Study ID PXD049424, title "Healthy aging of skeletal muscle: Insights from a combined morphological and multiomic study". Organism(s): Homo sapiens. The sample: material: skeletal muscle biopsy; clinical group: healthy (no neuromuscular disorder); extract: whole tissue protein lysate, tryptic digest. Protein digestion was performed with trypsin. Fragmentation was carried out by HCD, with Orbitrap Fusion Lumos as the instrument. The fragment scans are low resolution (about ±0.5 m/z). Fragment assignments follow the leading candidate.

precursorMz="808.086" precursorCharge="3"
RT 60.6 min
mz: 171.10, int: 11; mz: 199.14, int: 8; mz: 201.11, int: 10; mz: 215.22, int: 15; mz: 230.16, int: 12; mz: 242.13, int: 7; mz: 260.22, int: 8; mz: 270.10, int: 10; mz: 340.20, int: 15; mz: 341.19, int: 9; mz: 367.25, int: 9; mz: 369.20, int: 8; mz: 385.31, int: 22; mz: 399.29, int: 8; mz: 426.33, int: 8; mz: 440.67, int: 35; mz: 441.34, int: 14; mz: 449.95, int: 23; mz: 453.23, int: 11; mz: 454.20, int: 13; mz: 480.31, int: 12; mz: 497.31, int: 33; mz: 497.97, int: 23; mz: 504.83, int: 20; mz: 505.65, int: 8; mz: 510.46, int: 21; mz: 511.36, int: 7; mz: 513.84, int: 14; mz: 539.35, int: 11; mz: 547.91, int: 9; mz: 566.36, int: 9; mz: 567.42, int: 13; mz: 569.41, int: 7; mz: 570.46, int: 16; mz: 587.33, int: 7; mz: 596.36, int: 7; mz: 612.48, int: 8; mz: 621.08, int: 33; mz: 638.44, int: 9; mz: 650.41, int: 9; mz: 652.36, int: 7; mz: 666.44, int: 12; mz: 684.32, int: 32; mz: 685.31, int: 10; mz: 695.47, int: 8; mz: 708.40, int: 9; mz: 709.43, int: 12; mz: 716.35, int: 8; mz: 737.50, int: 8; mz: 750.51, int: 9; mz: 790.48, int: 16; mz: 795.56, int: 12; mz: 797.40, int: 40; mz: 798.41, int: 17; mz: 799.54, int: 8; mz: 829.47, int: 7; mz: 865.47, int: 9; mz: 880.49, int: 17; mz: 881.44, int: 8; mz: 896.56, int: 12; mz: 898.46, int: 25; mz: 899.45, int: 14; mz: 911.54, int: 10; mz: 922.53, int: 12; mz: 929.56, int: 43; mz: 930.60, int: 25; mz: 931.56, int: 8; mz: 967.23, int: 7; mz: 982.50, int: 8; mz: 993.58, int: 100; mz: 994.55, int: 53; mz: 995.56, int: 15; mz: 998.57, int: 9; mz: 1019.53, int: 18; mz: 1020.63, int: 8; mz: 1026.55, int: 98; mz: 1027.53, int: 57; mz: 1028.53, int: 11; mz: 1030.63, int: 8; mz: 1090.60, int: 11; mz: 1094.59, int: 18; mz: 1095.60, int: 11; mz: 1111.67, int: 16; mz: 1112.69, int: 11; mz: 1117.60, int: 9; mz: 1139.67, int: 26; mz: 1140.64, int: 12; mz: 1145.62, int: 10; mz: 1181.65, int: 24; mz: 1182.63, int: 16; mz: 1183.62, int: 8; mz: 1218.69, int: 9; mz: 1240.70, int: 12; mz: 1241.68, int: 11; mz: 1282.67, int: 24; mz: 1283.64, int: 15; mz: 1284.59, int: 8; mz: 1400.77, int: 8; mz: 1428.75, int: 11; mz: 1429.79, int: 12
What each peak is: 260.22 [y2 +IK], 708.40 [y6], 795.56 [y7 +S], 896.56 [y8 +T], 993.58 [y9 +P], 497.31 [y9(2+)], 1094.59 [y10 +T], 547.91 [y10(2+)], 1181.65 [y11 +S], 1282.67 [y12 +T], 385.31 [b3 +DIR], 569.41 [b5 +PS], 684.32 [b6 +D], 797.40 [b7 +I], 399.29 [b7(2+)], 898.46 [b8 +T], 449.95 [b8(2+)], 1026.55 [b9 +Q], 513.84 [b9(2+)], 1139.67 [b10 +I], 570.46 [b10(2+)], 1240.70 [b11 +T], 621.08 [b11(2+)], 1428.75 [b13 +ST], 367.25 [b3-H2O], 880.49 [b8-H2O], 201.11 [a2], 998.57 [a9], 1111.67 [a10], 685.31 [b6 iso1], 798.41 [b7 iso1], 899.45 [b8 iso1], 994.55 [y9 iso1], 1027.53 [b9 iso1], 1095.60 [y10 iso1], 1140.64 [b10 iso1], 1182.63 [y11 iso1], 1241.68 [b11 iso1], 1283.64 [y12 iso1], 1429.79 [b13 iso1]
First choice: DIRPSDITQITSTPTSSM[Oxidation]LTIK via the M+1 peak
Confidence: 0.65
Competing matches: DIRPSDITQ[Deamidated]ITSTPTSSM[Oxidation]LTIK - 0.15; something else - 0.20
Deamidation and a 13C precursor both add about 1 Da.